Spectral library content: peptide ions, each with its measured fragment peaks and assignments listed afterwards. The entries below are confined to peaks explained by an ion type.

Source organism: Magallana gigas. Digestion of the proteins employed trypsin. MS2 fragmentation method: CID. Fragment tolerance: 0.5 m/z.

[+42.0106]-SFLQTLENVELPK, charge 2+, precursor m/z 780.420
mass=244.2, height=15.9 [y2];
mass=357.3, height=17.4 [y3];
mass=390.2, height=4.9 [b3];
mass=486.3, height=15.2 [y4];
mass=585.5, height=8.5 [y5];
mass=601.3, height=4.9 [b5-18];
mass=619.5, height=6.4 [b5];
mass=681.3, height=5.2 [y6-18];
mass=699.4, height=8.6 [y6];
mass=714.4, height=20.2 [b6-18];
mass=732.4, height=6.4 [b6];
mass=771.2, height=43.8 [p-18^2];
mass=828.5, height=27.5 [y7];
mass=829.6, height=4.0 [y7+i];
mass=941.5, height=11.8 [y8];
mass=942.5, height=4.1 [y8+i];
mass=975.6, height=4.9 [b8];
mass=1042.5, height=14.1 [y9];
mass=1074.5, height=34.7 [b9];
mass=1075.6, height=5.0 [b9+i];
mass=1170.6, height=4.2 [y10];
mass=1203.5, height=38.8 [b10];
mass=1204.5, height=9.2 [b10+i];
mass=1316.6, height=100.0 [b11];
mass=1317.6, height=16.3 [b11+i]
Est. probability: 99%

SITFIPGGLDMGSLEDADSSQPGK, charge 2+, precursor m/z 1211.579
mass=431.3, height=8.5 [b4-18];
mass=449.3, height=2.8 [b4];
mass=516.3, height=2.0 [y5];
mass=534.4, height=2.6 [a5];
mass=544.3, height=7.3 [b5-18];
mass=562.4, height=3.2 [b5];
mass=563.4, height=1.6 [b5+i];
mass=603.3, height=2.7 [y6];
mass=718.4, height=1.9 [y7];
mass=789.4, height=5.4 [y8];
mass=790.5, height=1.8 [y8+i];
mass=886.5, height=3.2 [b9];
mass=887.6, height=1.4 [b9+i];
mass=904.4, height=4.6 [y9];
mass=931.1, height=100.0 [y19^2];
mass=987.6, height=17.5 [y20^2];
mass=1033.5, height=9.7 [y10];
mass=1034.5, height=2.6 [y10+i];
mass=1104.7, height=3.9 [a11];
mass=1111.8, height=7.1 [y22^2];
mass=1132.5, height=2.5 [b11];
mass=1133.4, height=1.8 [b11+i];
mass=1146.5, height=2.8 [y11];
mass=1189.5, height=3.2 [b12];
mass=1233.6, height=2.4 [y12];
mass=1234.7, height=1.9 [y12+i];
mass=1258.6, height=2.7 [b13-18];
mass=1259.6, height=1.8 [b13-18+i];
mass=1290.6, height=6.5 [y13];
mass=1291.6, height=3.7 [y13+i];
mass=1389.8, height=1.5 [b14];
mass=1421.6, height=11.9 [y14];
mass=1422.6, height=8.2 [y14+i];
mass=1536.7, height=8.2 [y15];
mass=1537.7, height=7.2 [y15+i];
mass=1633.7, height=2.3 [b16];
mass=1706.8, height=2.1 [y17];
mass=1763.8, height=3.2 [y18];
mass=1764.9, height=2.2 [y18+i];
mass=1819.9, height=2.3 [b18];
mass=1820.8, height=2.0 [b18+i];
mass=1861.0, height=90.5 [y19];
mass=1862.0, height=88.4 [y19+i]
Est. probability: 99%

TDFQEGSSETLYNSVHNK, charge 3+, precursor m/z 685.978
mass=217.1, height=3.7 [b2];
mass=359.3, height=8.9 [y9^3];
mass=364.3, height=4.6 [b3];
mass=474.2, height=4.2 [b4-18];
mass=492.2, height=3.6 [b4];
mass=614.1, height=65.6 [y16^3];
mass=621.2, height=13.9 [b5];
mass=622.3, height=5.9 [b5+i];
mass=660.1, height=46.3 [b6-18];
mass=661.1, height=3.4 [b6-18+i];
mass=698.4, height=4.4 [y6];
mass=718.6, height=63.6 [y13^2];
mass=783.1, height=72.5 [y14^2];
mass=847.1, height=53.7 [y15^2];
mass=861.5, height=5.2 [y7];
mass=920.6, height=100.0 [y16^2];
mass=978.1, height=8.5 [y17^2]
Est. probability: 99%